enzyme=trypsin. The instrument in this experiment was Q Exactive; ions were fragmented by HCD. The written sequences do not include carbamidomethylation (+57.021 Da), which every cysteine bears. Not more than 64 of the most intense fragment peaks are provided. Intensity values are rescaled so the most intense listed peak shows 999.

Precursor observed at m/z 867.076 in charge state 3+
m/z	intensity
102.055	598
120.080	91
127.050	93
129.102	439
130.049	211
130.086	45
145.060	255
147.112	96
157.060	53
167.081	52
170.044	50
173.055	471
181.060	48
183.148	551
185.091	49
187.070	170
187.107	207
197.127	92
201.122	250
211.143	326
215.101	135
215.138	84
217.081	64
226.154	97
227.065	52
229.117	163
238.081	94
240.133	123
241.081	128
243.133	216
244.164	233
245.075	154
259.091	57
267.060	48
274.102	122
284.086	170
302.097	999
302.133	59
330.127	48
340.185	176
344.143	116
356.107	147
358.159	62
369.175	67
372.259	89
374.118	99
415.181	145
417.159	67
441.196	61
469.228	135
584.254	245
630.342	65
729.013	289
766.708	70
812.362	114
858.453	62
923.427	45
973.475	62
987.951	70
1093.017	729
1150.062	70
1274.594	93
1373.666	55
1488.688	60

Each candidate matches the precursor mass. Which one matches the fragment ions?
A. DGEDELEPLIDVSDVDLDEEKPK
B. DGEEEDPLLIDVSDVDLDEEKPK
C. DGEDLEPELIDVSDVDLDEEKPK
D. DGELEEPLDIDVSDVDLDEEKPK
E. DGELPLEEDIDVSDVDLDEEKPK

E (DGELPLEEDIDVSDVDLDEEKPK). A count of matched b and y ions gives 11 for A, 11 for B, 11 for C, 13 for D and 15 for E.

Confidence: firm
Peak annotations:
immonium E	102.055
y1-H2O	129.102
y1-NH3	130.086
a2	145.060
y1	147.112
b2	173.055
y2-H2O	226.154
y2	244.164
a3	274.102
b3-H2O	284.086
b3	302.097
internal DVS	302.133
internal DVD	330.127
internal ELP	340.185
internal DID	344.143
internal EED-H2O	356.107
internal EDI	358.159
y3	372.259
internal EED	374.118
b4	415.181
internal DVSD	417.159
internal PLEE	469.228
internal PLEED	584.254
y5	630.342
y20^3	766.708
y7	858.453
y16^2	923.427
y8	973.475
y17^2	987.951
y19^2	1093.017
y11	1274.594
y12	1373.666
y13	1488.688